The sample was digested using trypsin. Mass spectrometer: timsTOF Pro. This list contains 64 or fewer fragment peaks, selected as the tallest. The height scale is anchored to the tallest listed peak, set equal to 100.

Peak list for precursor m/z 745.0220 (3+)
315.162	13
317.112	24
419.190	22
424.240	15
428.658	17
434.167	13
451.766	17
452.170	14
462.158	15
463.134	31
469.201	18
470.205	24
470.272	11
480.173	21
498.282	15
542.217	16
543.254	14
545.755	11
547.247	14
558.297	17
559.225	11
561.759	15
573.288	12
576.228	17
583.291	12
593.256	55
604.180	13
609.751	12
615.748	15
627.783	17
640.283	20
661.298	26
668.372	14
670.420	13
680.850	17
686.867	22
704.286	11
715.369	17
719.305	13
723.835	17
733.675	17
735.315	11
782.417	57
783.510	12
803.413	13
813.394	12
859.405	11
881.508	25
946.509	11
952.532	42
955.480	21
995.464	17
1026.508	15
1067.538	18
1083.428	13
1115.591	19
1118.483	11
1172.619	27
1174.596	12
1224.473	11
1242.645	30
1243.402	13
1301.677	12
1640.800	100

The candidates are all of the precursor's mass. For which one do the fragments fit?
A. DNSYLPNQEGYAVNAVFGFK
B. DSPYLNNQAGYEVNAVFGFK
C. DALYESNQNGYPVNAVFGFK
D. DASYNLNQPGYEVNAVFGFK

A
Matches among the b and y ions: 13 for A, 4 for B, 2 for C and 2 for D.

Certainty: secure
Peaks accounted for: b(3) at 317.112, b(4)-H2O at 462.158, b(4) at 480.173, y(10)^2+ at 558.297, b(5)-NH3 at 576.228, b(5) at 593.256, y(6) at 668.372, y(13)^2+ at 715.369, y(7) at 782.417, y(9) at 952.532, y(10) at 1115.591, b(10) at 1118.483, y(11) at 1172.619, y(12) at 1301.677, y(15) at 1640.800